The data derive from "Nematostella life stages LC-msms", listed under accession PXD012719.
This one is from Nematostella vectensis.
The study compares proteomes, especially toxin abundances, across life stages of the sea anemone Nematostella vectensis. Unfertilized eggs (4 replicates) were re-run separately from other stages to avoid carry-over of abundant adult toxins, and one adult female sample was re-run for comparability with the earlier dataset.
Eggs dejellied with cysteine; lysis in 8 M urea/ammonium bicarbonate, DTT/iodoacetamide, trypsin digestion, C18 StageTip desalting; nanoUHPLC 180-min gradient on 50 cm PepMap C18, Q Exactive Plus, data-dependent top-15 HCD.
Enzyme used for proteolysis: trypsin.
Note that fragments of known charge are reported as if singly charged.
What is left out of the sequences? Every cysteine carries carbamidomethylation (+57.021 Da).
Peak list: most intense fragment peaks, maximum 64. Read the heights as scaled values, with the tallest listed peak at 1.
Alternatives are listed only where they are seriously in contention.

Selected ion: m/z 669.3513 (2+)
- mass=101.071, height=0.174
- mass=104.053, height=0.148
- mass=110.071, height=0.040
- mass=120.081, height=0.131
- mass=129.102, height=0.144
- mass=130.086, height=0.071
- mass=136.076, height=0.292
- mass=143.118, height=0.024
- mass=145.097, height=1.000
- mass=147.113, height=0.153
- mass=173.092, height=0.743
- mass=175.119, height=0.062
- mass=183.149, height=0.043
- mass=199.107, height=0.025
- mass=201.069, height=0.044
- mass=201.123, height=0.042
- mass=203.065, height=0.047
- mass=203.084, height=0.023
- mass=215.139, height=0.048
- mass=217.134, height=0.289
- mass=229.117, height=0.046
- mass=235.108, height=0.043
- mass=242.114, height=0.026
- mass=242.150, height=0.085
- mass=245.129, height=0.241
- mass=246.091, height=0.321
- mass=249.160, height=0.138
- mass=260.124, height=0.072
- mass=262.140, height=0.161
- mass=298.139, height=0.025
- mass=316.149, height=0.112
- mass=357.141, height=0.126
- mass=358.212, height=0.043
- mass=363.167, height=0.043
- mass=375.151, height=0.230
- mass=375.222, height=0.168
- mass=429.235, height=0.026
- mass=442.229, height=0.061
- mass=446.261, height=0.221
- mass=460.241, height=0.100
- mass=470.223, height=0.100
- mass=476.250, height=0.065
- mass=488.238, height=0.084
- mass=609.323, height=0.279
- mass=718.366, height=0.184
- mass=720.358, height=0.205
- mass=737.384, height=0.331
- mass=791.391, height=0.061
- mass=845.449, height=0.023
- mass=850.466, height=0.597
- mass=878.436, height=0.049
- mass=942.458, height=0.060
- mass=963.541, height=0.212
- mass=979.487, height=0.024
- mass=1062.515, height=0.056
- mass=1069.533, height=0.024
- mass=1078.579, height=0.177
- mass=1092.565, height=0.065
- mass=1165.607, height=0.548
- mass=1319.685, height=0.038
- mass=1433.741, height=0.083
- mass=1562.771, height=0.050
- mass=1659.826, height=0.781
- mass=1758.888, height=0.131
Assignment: TASDIIQYALDK [near certain]
Modifications: none; Calculated mass: 1336.6874 Da; Mass error: +0.4 ppm; Explained intensity: 65%; Bonds covered: 10 of 11; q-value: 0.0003; Source protein: protein disulfide-isomerase (NEMVEDRAFT_v1g117546, A7SGL1); Position in protein: 245-256; Species: Nematostella vectensis; Neutral mass: 1336.688 Da
Fragment matches: y1 (147.11), y2 (262.14), y3 (375.22), y4 (446.26), y5 (609.32), y6 (737.38), y7 (850.47), y9 (1078.58), y10 (1165.61), b2 (173.09), b3 (260.12), b4 (375.15), b5 (488.24), y1-H2O (129.10), y1-NH3 (130.09), y4-NH3 (429.24), y6-NH3 (720.36), b3-H2O (242.11), b4-H2O (357.14), b5-H2O (470.22), a2 (145.10), a5 (460.24), internal DI-CO (201.12), internal SD (203.07), internal DI (229.12), internal YA (235.11), internal IQ (242.15), internal SDI-H2O (298.14), internal SDI (316.15), internal QYA (363.17), internal IQYA (476.25), imm(Q) (101.07), imm(Y) (136.08)